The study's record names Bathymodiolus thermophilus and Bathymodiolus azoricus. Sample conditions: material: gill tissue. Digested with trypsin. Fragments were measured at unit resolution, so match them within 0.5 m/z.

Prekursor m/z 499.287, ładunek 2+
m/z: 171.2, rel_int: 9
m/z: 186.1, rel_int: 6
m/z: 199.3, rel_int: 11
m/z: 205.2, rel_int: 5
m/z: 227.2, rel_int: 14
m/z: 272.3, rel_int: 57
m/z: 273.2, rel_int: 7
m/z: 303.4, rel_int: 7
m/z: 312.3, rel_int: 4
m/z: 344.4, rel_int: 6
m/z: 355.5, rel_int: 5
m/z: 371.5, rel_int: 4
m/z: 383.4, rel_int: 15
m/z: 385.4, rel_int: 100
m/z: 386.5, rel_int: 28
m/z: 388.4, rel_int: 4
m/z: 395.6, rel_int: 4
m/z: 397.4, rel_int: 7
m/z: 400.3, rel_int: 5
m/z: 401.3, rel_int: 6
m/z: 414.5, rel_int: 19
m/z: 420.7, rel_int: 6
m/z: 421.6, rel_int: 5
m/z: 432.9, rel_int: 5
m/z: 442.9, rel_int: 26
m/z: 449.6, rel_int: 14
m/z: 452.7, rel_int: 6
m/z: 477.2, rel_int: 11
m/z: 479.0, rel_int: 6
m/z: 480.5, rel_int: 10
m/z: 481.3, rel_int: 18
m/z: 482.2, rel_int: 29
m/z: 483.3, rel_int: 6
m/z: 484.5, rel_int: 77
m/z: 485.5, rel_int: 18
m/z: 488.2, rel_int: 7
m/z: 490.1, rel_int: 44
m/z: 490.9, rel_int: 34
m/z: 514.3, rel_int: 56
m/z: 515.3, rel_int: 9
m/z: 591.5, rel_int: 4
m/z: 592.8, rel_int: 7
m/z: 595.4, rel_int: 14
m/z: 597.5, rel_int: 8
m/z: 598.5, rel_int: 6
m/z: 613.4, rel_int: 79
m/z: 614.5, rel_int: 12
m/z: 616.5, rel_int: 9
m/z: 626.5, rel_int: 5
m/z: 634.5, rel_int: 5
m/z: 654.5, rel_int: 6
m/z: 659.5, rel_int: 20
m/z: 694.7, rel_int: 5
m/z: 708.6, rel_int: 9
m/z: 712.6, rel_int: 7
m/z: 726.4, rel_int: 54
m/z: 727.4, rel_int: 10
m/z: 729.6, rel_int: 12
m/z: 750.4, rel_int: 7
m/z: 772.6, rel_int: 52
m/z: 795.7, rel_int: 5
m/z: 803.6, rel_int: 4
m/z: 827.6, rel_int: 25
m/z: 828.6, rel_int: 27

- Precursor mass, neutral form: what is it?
  From (m/z − 1.00728) × 2 we get 996.559 Da.

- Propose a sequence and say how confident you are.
  1. GLDDLVLPR 0.99

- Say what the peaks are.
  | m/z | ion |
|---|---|
| 272.3 | y2 |
| 385.4 | y3 |
| 484.5 | y4 |
| 597.5 | y5 |
| 712.6 | y6 |
| 827.6 | y7 |
| 414.5 | y7^2 |
| 171.2 | b2 |
| 401.3 | b4 |
| 514.3 | b5 |
| 613.4 | b6 |
| 726.4 | b7 |
| 595.4 | b6-H2O |
| 490.1 | p-H2O^2 |
| 386.5 | y3 isotope |
| 485.5 | y4 isotope |
| 515.3 | b5 isotope |
| 614.5 | b6 isotope |
| 727.4 | b7 isotope |

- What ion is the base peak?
  Ion: y3. m/z: 385.4. Corresponds to the last 3 residues (LPR), charge 1+.

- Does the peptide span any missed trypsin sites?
  None present.